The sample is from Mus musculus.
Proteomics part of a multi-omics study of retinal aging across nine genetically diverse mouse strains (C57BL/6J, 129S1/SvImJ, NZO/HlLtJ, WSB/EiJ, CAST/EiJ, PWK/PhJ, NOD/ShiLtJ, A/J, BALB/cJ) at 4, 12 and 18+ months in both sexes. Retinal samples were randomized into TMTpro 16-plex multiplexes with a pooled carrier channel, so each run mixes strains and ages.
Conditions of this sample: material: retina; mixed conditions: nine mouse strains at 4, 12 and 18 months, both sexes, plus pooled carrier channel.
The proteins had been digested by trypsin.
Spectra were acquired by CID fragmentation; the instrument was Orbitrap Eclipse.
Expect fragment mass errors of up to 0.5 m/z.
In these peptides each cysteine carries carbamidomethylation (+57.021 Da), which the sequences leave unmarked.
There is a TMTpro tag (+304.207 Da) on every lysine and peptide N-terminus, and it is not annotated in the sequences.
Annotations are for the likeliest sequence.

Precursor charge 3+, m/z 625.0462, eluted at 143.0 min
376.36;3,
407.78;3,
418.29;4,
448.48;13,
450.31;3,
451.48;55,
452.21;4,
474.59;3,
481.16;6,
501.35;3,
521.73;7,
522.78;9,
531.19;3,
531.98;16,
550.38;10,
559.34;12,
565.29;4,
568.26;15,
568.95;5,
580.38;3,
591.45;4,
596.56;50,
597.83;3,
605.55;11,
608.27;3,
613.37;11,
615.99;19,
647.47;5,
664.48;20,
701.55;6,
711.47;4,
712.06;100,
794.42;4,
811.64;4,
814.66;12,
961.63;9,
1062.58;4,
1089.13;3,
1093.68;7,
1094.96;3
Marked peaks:
451.48: y1
550.38: y2
664.48: y3
811.64: y4
418.29: b1
701.55: b3
814.66: b4
961.63: b5
1062.58: b6
531.98: b6 2+
605.55: b7 2+
712.06: b9 2+
647.47: y3-NH3
794.42: y4-NH3
522.78: b6-H2O 2+
596.56: b7-H2O 2+
Rank 1: LPWLFTFNVK, probability 99%
Modifications: only the fixed ones | Formula: C81[13C]14H143N15[15N]4O19 | Calculated mass: 1872.1159 Da | Precursor error: +0.5 ppm | Bonds covered: 8 of 9 | Cleavage: one end was not made by the enzyme | Order not shown by the fragments: P2-W3